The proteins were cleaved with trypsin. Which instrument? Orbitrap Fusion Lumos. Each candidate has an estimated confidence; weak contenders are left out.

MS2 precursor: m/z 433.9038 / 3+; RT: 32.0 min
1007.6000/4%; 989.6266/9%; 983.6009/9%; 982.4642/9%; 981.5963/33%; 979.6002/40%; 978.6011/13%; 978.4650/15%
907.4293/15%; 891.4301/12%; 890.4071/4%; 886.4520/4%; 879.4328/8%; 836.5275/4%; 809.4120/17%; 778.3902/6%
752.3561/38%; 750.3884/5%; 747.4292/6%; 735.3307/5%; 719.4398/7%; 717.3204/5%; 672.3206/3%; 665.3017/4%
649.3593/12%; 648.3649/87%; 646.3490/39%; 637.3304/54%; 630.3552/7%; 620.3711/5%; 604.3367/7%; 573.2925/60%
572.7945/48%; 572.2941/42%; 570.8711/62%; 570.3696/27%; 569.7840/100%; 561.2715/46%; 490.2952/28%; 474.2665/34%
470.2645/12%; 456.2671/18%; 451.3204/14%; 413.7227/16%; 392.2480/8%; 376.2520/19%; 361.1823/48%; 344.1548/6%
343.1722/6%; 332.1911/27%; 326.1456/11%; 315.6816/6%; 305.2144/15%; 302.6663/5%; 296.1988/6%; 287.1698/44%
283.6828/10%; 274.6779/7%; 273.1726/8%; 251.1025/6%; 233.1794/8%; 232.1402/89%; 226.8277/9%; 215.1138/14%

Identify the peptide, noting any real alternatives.
[+304.2071]-SRDYIEGR - almost certain

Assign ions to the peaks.
- y2-NH3, 215.1138
- y2, 232.1402
- b2(2+), 274.6779
- cleaved tag, 305.2144
- b3(2+), 332.1911
- y3-H2O, 343.1722
- y3-NH3, 344.1548
- y3, 361.1823
- b1, 392.2480
- b4(2+), 413.7227
- b5(2+), 470.2645
- y4, 474.2665
- y5, 637.3304
- b3-NH3, 646.3490
- y6-NH3, 735.3307
- y6, 752.3561
- b4-NH3, 809.4120
- y7-NH3, 891.4301

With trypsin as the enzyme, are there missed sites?
Count: 1. Location: after R2.

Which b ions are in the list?
b1, b2, b3, b4 and b5.

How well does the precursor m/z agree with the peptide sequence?
The mass error is -0.6 ppm, as the calculated m/z is 433.9041.

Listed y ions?
y2, y3, y4, y5 and y6.